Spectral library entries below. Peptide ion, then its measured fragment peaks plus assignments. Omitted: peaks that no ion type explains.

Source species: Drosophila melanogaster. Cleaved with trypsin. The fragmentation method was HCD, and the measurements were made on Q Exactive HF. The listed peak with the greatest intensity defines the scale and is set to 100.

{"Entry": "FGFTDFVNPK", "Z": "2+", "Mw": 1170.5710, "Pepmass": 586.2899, "mz_array": [84.081, 120.081, 129.102, 130.086, 147.113, 177.102, 205.098, 221.129, 226.156, 244.165, 247.143, 249.124, 263.102, 341.182, 358.208, 361.185, 364.151, 457.278, 550.240, 568.250, 604.345, 719.374, 820.426, 967.474, 1024.516], "intensity_array": [7, 100, 11, 2, 10, 9, 11, 2, 3, 18, 1, 1, 2, 4, 11, 1, 5, 2, 2, 2, 6, 11, 11, 2, 4], "annotation": ["imm(K-17)", "imm(F)", "y1-18", "y1-17", "y1", "a2", "b2", "int FT-28", "y2-18", "y2", "int FV", "int FT", "int DF", "y3-17", "y3", "int FVN", "int FTD", "y4", "b5-18", "b5", "y5", "y6", "y7", "y8", "y9"]}
Assignment confidence: probable

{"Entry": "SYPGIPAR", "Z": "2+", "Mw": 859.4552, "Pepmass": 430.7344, "mz_array": [70.066, 86.097, 127.087, 136.076, 155.082, 175.119, 223.108, 251.104, 268.166, 305.687, 326.183, 343.209, 456.294, 513.315, 610.366], "intensity_array": [51, 100, 2, 17, 32, 14, 76, 2, 11, 58, 8, 48, 7, 33, 31], "annotation": ["imm(P)", "imm(L/I)", "int PG-28", "imm(Y)", "int PG", "y1", "a2", "b2", "int PGI", "y6^2+", "y3-17", "y3", "y4", "y5", "y6"]}
Assignment confidence: probable

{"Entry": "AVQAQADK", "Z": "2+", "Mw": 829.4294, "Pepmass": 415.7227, "mz_array": [72.082, 84.045, 84.082, 88.040, 101.072, 129.103, 130.086, 143.118, 147.113, 171.113, 172.109, 200.103, 228.135, 262.141, 299.172, 321.664, 328.163, 333.177, 443.224, 444.211, 461.236, 532.273, 642.318, 643.306, 660.331], "intensity_array": [63, 14, 36, 2, 26, 27, 10, 100, 22, 24, 1, 7, 2, 8, 2, 18, 3, 10, 2, 7, 5, 12, 2, 10, 8], "annotation": ["imm(V)", "imm(Q-17)", "imm(K-17)", "imm(D)", "imm(Q)", "y1-18", "y1-17", "a2", "y1", "b2", "int QA-28", "int QA", "int VQ", "y2", "b3", "y6-18^2+", "int QAQ", "y3", "y4-18", "y4-17", "y4", "y5", "y6-18", "y6-17", "y6"]}
Assignment confidence: confident

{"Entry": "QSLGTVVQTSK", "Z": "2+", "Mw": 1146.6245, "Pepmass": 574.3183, "mz_array": [84.045, 84.082, 86.097, 101.072, 129.102, 130.087, 147.113, 159.076, 171.076, 173.128, 188.103, 189.087, 198.088, 199.072, 201.123, 216.097, 216.134, 228.134, 230.114, 234.145, 311.171, 312.156, 317.181, 327.205, 329.181, 335.192, 357.216, 368.193, 369.177, 371.231, 401.227, 445.239, 446.226, 457.767, 463.251, 470.227, 544.303, 562.320, 565.314, 568.308, 661.388, 667.373, 762.434, 795.435, 801.451, 819.456, 932.541, 1019.567], "intensity_array": [28, 18, 100, 27, 30, 14, 35, 4, 25, 15, 15, 3, 36, 10, 8, 25, 5, 10, 3, 21, 16, 14, 3, 3, 14, 33, 3, 3, 5, 2, 17, 13, 20, 2, 28, 8, 3, 60, 55, 17, 39, 13, 22, 12, 16, 60, 32, 4], "annotation": ["imm(Q-17)", "imm(K-17)", "imm(L/I)", "a1", "y1-18", "y1-17", "y1", "int GT", "int TS-18", "int SL-28", "a2", "int TS", "b2-18", "b2-17", "int SL", "b2", "y2-18", "int VQ", "int QT", "y2", "b3-18", "b3-17", "y3-18", "int VVQ", "b3", "y3", "int GTVV", "b4-18", "b4-17", "int LGTV", "y8-18^2+", "y4-18", "y4-17", "y9-18^2+", "y4", "b5-17", "y5-18", "y5", "parent-18^2+", "b6-18", "y6", "b7-18", "y7", "b8-18", "y8-18", "y8", "y9", "y10"]}
Assignment confidence: confident